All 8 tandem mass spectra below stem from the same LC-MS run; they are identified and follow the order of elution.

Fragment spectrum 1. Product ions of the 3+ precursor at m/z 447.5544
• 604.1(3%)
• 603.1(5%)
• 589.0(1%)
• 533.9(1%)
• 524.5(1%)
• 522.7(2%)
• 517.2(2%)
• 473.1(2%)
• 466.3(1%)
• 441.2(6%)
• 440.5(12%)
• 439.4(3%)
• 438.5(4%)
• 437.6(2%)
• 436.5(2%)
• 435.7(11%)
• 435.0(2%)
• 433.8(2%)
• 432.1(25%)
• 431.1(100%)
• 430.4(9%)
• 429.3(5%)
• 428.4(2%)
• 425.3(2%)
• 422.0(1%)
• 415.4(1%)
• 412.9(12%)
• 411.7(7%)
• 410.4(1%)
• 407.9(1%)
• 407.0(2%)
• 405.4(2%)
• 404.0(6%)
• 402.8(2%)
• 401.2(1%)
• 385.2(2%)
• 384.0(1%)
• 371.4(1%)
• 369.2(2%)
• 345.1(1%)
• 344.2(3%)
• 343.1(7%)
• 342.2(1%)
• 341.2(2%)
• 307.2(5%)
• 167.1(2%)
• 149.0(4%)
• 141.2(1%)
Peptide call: HVVNDDGSLEGAK
Reliability: 90%
Alternative assignments: n/a
Peak assignments: b7 2+ (369.2), b8 2+ (412.9)

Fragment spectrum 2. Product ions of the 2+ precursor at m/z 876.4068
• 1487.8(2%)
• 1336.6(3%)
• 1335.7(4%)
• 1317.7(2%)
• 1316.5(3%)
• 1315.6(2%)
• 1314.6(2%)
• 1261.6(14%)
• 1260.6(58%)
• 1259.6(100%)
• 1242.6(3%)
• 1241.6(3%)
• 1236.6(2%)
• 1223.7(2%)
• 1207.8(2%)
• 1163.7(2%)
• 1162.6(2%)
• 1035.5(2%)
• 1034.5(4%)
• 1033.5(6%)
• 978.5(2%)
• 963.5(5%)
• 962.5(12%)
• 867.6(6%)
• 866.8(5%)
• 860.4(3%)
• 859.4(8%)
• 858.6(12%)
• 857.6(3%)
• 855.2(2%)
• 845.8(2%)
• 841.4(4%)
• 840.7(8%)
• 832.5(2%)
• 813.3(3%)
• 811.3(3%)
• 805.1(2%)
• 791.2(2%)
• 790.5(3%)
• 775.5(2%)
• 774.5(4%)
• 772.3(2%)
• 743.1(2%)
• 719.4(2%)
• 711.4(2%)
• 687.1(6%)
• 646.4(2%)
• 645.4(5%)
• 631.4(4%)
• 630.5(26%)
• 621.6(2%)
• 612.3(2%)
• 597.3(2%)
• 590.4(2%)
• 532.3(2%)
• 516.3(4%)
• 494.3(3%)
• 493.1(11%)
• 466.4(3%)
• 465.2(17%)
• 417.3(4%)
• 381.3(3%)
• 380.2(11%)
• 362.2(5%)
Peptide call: YTDIPEASTEEVNQR
Reliability: 99%
Alternative assignments: n/a
Peak assignments: b3-H2O (362.2), b3 (380.2), b3 13C (381.3), y3 (417.3), a4 (465.2), b4 (493.1), b4 13C (494.3), y4 (516.3), b5 (590.4), y11 2+ (630.5), y5 (645.4), y5 13C (646.4), y12 2+ (687.1), y6 (774.5), y6 13C (775.5), b7 (790.5), y7-H2O (857.6), p-H2O 2+ (867.6), y8 (962.5), y8 13C (963.5), y9 (1033.5), y9 13C (1034.5), y10 (1162.6), y10 13C (1163.7), b11 (1236.6), y11-H2O (1241.6), y11-NH3 (1242.6), y11 (1259.6), y11 13C (1260.6), b12 (1335.7), b12 13C (1336.6), y13 (1487.8)

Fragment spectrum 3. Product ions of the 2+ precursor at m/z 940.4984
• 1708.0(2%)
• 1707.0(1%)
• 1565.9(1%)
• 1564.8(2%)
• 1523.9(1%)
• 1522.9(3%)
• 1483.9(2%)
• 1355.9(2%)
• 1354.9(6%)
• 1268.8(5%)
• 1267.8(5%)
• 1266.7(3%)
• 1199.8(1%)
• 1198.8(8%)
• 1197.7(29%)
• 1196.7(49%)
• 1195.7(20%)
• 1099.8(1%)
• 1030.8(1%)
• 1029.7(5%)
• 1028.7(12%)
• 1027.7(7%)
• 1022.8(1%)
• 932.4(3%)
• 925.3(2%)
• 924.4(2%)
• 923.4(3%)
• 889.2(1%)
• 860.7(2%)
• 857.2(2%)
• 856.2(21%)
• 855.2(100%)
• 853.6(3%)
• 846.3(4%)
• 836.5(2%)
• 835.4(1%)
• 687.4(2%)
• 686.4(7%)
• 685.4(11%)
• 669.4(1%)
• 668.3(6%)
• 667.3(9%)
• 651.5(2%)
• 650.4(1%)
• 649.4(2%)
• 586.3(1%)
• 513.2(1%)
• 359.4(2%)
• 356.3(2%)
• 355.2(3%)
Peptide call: TAPQESAPAPATTAGAVALR
Reliability: 90%
Alternative assignments: n/a
Peak assignments: b7-H2O (667.3), b7 (685.4), b9-H2O (835.4), b9-NH3 (836.5), y11 (1027.7), y13 (1195.7), y14 (1266.7)

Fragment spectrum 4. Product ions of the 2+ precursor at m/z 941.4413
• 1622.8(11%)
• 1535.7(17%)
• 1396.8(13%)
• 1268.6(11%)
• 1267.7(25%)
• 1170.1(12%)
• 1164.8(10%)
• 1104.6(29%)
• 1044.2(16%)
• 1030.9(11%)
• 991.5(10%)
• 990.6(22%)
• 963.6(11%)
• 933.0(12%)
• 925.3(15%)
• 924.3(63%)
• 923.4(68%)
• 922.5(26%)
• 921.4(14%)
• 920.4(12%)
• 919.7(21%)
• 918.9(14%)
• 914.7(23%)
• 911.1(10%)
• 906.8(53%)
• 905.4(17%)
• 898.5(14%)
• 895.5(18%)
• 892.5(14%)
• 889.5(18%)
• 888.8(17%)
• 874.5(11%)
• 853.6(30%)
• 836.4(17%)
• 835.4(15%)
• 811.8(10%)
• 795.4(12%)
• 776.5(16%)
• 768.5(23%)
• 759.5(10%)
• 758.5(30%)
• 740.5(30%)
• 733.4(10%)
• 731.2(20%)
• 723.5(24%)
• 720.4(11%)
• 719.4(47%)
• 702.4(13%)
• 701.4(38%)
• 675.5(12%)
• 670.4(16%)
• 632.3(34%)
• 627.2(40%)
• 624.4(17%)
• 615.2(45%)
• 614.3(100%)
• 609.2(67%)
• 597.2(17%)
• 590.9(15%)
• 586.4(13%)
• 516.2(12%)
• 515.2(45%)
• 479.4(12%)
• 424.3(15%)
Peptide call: LEDQEYNADEIQSISK
Reliability: 90%
Alternative assignments: n/a
Peak assignments: y6 (675.5), b7-H2O (874.5), b7 (892.5), y8 (919.7), b8 (963.6), y9 (990.6), y9 13C (991.5), y10 (1104.6), y11 (1267.7), y11 13C (1268.6), y12 (1396.8), b13 (1535.7), y14-NH3 (1622.8)

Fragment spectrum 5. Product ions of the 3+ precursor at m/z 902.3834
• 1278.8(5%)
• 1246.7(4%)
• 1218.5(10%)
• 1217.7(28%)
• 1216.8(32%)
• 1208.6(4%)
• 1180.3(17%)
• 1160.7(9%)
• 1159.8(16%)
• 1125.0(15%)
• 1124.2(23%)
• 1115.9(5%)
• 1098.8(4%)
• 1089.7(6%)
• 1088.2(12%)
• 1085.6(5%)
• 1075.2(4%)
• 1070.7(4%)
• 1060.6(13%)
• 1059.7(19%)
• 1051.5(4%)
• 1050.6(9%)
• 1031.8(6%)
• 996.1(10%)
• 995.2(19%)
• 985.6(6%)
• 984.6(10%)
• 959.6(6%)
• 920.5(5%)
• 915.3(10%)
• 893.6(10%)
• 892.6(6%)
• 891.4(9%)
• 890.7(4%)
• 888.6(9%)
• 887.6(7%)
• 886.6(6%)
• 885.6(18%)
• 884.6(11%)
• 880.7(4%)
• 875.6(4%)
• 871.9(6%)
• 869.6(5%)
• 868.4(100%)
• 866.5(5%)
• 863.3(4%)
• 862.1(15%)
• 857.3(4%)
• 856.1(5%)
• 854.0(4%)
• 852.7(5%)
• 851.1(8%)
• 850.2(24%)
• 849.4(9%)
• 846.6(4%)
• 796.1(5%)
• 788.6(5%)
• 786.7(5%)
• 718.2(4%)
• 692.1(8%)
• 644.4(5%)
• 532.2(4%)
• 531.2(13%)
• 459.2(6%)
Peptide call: C(cam)LNAEEC(cam)PYWHC(cam)TPNEIPVC(cam)R
Reliability: 99%
Alternative assignments: n/a
Peak assignments: b4 (459.2), y4 (531.2), y4 13C (532.2), y5 (644.4), y11 2+ (692.1), y20 3+ or a7 (849.4), y13 2+ (866.5), y7 (887.6), y14 2+ (915.3), y8 (984.6), y8 13C (985.6), y15 2+ (995.2), y16-H2O 2+ (1050.6), y16 2+ (1059.7), y9 (1085.6), b17 2+ (1088.2), y17 2+ (1124.2), y18 2+ (1159.8), y19 2+ (1216.8)

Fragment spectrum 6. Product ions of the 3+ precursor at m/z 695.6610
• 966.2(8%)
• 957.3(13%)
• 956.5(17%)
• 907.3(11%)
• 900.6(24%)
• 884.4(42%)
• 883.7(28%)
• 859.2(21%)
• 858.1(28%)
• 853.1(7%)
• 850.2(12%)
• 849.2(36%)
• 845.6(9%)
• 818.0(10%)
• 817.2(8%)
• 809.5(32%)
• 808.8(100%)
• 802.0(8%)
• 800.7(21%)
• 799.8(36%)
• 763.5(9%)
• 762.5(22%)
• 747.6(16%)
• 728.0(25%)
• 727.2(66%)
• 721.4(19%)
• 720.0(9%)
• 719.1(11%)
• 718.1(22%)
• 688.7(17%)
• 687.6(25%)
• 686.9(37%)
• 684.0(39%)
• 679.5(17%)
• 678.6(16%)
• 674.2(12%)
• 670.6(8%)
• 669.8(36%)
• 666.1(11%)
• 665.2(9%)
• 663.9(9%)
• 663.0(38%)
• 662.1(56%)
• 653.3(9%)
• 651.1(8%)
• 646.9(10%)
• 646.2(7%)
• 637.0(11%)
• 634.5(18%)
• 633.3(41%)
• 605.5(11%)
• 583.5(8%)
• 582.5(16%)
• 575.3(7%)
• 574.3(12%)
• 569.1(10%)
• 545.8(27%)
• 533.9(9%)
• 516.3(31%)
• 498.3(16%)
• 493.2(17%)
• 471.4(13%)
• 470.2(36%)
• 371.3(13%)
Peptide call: GVDVVYEC(cam)VGGQTFNDAVR
Reliability: 90%
Alternative assignments: n/a
Peak assignments: b4 (371.3), b5 (470.2), b5 13C (471.4), y5 (574.3), y11 2+ (582.5), b6 (633.3), b6 13C (634.5), y12 2+ (662.1), y6 (721.4), y13 2+ (727.2), y14 2+ (808.8), y15 2+ (858.1)

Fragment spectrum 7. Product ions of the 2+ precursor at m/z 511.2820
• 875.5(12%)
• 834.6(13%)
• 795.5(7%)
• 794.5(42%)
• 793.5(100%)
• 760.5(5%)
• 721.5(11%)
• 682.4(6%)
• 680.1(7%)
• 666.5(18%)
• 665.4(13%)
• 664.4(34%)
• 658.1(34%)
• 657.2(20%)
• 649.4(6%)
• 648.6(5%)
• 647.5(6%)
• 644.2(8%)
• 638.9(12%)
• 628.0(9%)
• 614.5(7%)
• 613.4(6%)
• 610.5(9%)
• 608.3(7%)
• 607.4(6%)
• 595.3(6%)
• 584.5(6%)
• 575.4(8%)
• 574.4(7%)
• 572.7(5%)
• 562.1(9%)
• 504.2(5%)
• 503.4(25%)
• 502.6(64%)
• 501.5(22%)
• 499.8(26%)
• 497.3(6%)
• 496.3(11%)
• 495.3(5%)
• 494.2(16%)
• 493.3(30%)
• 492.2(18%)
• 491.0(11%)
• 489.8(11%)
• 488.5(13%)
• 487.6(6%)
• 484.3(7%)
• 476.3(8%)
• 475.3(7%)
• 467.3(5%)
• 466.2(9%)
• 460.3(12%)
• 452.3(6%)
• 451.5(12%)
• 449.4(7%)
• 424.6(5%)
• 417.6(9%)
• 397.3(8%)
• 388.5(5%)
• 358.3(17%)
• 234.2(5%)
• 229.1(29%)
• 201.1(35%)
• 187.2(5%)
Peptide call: DIEGFSLLK
Reliability: 99%
Alternative assignments: n/a
Peak assignments: a2 (201.1), b2 (229.1), b3 (358.3), y7 2+ or b4-H2O (397.3), y4 (460.3), p-H2O 2+ (502.6), b5 (562.1), y5 (607.4), y6-NH3 (647.5), b6 (649.4), y6 (664.4), y6 13C (665.4), y7 (793.5), y7 13C (794.5), b8 (875.5)

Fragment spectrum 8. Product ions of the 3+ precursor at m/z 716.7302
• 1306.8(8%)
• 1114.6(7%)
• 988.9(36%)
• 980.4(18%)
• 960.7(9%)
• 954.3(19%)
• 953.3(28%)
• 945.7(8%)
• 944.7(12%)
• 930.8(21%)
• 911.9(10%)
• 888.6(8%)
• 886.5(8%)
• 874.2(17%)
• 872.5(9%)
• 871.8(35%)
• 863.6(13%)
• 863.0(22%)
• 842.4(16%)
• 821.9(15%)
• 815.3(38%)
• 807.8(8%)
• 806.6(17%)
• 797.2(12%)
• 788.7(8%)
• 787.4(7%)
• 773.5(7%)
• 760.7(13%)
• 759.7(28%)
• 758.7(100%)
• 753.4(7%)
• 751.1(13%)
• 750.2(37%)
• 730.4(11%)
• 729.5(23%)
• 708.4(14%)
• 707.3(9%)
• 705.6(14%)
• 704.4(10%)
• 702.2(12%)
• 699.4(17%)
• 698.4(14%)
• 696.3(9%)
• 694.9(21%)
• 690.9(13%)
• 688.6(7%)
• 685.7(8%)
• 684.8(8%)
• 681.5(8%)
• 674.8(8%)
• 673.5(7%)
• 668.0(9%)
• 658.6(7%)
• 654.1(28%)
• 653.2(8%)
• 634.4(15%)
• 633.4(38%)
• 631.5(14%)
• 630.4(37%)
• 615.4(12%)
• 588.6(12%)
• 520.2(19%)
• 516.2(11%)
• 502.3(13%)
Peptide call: TAAYLIPAINFMLVNNLNR
Reliability: 99%
Alternative assignments: n/a
Peak assignments: b5-H2O (502.3), y4 (516.2), b11 2+ (588.6), b6-H2O (615.4), y5 (630.4), y5 13C (631.5), b6 (633.4), b6 13C (634.4), b12 2+ (654.1), y6 (729.5), y13 2+ (758.7), a8 (773.5), y14 2+ (815.3), y7 (842.4), y15 2+ (871.8), b16 2+ (874.2), b17 2+ (930.8), y16 2+ (953.3), y17 2+ (988.9), b12 (1306.8)

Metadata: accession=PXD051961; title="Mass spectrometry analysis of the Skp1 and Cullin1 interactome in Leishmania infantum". Organism: Leishmania infantum. Affinity purification–mass spectrometry was used to define the interactomes of the Cullin-1-RING ligase components SKP1 and CUL1 in Leishmania infantum promastigotes. Lines expressing endogenously tagged 3xmyc-mCherry::SKP1 or 3xmyc-mCherry::CUL1 (three replicates each) were immunoprecipitated with anti-myc beads and compared to the untagged parental Cas9 T7 line (two replicates) as a negative control. Promastigote NP-40 lysates (20 mg protein) immunoprecipitated with anti-myc beads, on-bead trypsin digestion, C18 StageTip desalting; EASY-nLC PicoFrit C18 65 min gradient, Orbitrap Velos DDA top20 CID; Proteome Discoverer/Sequest. Conditions of this sample: material: promastigote cells; genotype: parental Cas9 T7 (untagged control); treatment: anti-myc pull-down, no bait (control); extract: anti-myc immunoprecipitate, on-bead tryptic digest. Protein digestion was performed with trypsin. Mass spectrometer: LTQ Orbitrap Velos. Fragmentation method: CID. Expect fragment mass errors of up to 0.5 m/z.